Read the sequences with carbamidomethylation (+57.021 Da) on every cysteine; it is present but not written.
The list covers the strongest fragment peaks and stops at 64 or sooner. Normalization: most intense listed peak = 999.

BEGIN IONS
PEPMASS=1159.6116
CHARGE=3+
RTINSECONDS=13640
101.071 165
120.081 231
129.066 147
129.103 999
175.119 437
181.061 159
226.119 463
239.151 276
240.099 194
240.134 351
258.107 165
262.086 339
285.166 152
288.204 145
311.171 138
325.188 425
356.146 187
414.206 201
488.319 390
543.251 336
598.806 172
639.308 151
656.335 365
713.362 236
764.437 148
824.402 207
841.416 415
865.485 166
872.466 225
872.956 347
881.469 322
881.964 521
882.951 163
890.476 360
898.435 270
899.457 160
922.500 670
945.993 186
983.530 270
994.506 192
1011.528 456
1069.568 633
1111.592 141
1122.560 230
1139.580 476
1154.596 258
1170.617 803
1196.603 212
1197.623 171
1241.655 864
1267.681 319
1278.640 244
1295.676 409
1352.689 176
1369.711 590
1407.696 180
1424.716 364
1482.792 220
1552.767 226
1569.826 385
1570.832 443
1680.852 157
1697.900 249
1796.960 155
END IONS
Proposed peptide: QREELGQGLQGVEQKVQSLQATFGTFESILR, fairly high / RQEELGQGLQGVEQKVQSLQATFGTFESILR, very low
Modified residues: none | Calculated mass: 3475.8059 Da | Cleavages seen: 27 of 30 | Protein: Cytoskeleton-associated protein 4 (CKAP4, Q07065) | Neutral mass: 3475.813 Da
Peak assignments for the first candidate: 175.119 = y(1) +R | 288.204 = y(2) +L | 488.319 = y(4) +SI | 764.437 = y(6) +FE | 865.485 = y(7) +T | 922.500 = y(8) +G | 1069.568 = y(9) +F | 1170.617 = y(10) +T | 1241.655 = y(11) +A | 1369.711 = y(12) +Q | 1482.792 = y(13) +L | 1569.826 = y(14) +S | 1697.900 = y(15) +Q | 1796.960 = y(16) +V | 285.166 = b(2) +QR | 414.206 = b(3) +E | 543.251 = b(4) +E | 656.335 = b(5) +L | 713.362 = b(6) +G | 841.416 = b(7) +Q | 898.435 = b(8) +G | 1011.528 = b(9) +L | 1139.580 = b(10) +Q | 1196.603 = b(11) +G | 598.806 = b(11) 2+ | 1295.676 = b(12) +V | 1424.716 = b(13) +E | 1552.767 = b(14) +Q | 1680.852 = b(15) +K | 890.476 = b(16) 2+ +V | 1352.689 = y(12)-NH3 | 639.308 = b(5)-NH3 | 824.402 = b(7)-NH3 | 994.506 = b(9)-NH3 | 1122.560 = b(10)-NH3 | 1278.640 = b(12)-NH3 | 1407.696 = b(13)-NH3 | 881.469 = b(16)-H2O 2+ | 881.964 = b(16)-NH3 2+ | 945.993 = b(17)-NH3 2+ | 101.071 = a(1) | 983.530 = a(9) | 1111.592 = a(10) | 1267.681 = a(12) | 240.099 = internal-EQ-H2O | 258.107 = internal-EQ | 120.081 = immonium F | 1570.832 = y(14) M+1

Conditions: Organism(s): Homo sapiens. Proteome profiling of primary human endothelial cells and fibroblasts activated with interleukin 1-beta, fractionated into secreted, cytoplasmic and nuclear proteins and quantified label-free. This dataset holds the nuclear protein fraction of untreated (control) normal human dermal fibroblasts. Experimental condition: material: primary fibroblasts; treatment: untreated control; extract: nuclear protein fraction; method: LC-MS/MS Q Exactive, data-dependent, label-free. Digest: trypsin. Acquired with HCD fragmentation.